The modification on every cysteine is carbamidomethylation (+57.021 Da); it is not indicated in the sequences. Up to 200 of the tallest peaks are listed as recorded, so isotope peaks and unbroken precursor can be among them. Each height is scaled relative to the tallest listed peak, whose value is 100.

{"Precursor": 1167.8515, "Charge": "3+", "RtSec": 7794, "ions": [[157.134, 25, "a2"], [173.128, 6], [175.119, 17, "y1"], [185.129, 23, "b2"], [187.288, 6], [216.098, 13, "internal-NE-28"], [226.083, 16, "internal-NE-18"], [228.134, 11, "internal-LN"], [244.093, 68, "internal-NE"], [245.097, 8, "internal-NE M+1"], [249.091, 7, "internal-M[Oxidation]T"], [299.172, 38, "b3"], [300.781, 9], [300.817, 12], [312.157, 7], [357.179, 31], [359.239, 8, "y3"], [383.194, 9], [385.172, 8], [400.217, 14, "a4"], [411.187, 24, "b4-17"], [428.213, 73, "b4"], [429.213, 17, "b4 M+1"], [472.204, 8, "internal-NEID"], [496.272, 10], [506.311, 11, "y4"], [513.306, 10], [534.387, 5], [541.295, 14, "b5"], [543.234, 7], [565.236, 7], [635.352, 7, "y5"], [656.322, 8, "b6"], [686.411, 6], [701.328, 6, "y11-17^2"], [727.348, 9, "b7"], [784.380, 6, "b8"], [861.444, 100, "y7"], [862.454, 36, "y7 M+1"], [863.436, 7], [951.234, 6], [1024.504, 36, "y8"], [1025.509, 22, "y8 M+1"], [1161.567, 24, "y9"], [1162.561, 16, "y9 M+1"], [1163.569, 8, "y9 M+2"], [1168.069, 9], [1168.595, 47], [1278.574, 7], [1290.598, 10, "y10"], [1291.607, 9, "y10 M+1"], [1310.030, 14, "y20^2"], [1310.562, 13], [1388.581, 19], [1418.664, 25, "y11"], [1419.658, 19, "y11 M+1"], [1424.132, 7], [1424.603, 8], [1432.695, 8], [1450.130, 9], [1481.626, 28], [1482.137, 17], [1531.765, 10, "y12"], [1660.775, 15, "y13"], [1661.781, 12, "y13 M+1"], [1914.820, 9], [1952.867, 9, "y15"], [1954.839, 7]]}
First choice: ALNEIDAGVCEEM[Oxidation]TYEEIQEHYPEEFALR (near certain)
Theoretical neutral mass: 3500.5388 Da | Mass error: -1.8 ppm | Explained intensity: 70% | Bond coverage: 20 of 28 | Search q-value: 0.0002

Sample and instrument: Derived from Rattus norvegicus. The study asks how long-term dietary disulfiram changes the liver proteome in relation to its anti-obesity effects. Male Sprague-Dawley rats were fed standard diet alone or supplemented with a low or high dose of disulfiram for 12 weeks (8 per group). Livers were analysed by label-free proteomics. The digest was prepared with trypsin. Fragmentation: HCD; instrument: Q Exactive.